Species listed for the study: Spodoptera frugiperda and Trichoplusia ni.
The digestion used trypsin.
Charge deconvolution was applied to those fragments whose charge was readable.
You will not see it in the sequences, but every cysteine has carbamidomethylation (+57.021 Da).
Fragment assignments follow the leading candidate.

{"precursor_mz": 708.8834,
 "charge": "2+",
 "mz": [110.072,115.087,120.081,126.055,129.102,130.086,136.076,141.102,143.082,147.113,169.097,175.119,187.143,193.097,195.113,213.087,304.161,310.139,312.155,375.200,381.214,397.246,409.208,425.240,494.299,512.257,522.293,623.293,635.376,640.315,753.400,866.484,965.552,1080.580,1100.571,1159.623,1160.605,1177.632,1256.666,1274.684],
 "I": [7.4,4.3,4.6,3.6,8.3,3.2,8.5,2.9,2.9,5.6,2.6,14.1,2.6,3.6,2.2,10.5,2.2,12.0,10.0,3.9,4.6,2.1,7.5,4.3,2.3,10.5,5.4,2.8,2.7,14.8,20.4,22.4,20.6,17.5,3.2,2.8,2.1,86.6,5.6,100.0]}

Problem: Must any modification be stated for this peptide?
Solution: None.

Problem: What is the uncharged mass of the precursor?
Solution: Applying (m/z − 1.00728) × 2 yields 1415.752 Da.

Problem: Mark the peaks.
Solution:
| m/z | ion |
|---|---|
| 175.12 | y1 +R |
| 304.16 | y2 +E |
| 375.20 | y3 +A |
| 512.26 | y4 +H |
| 640.32 | y5 +Q |
| 753.40 | y6 +L |
| 866.48 | y7 +L |
| 965.55 | y8 +V |
| 1080.58 | y9 +D |
| 1177.63 | y10 +P |
| 1274.68 | y11 +P |
| 143.08 | b2 +AA |
| 623.29 | y5-17 |
| 1159.62 | y10-18 |
| 1160.61 | y10-17 |
| 1256.67 | y11-18 |
| 115.09 | a2 |
| 141.10 | internal AP-28 |
| 169.10 | internal AP |
| 195.11 | internal PP |
| 213.09 | internal PD |
| 310.14 | internal PPD |
| 312.16 | internal PDV |
| 409.21 | internal PPDV |
| 425.24 | internal PDVL |
| 522.29 | internal PPDVL |
| 635.38 | internal PPDVLL |
| 110.07 | H immonium |

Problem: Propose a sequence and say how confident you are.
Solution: AAPPDVLLQHAER 0.99

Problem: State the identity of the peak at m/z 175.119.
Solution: m/z 175.119 corresponds to y1, i.e. the last residue (R), charge 1+.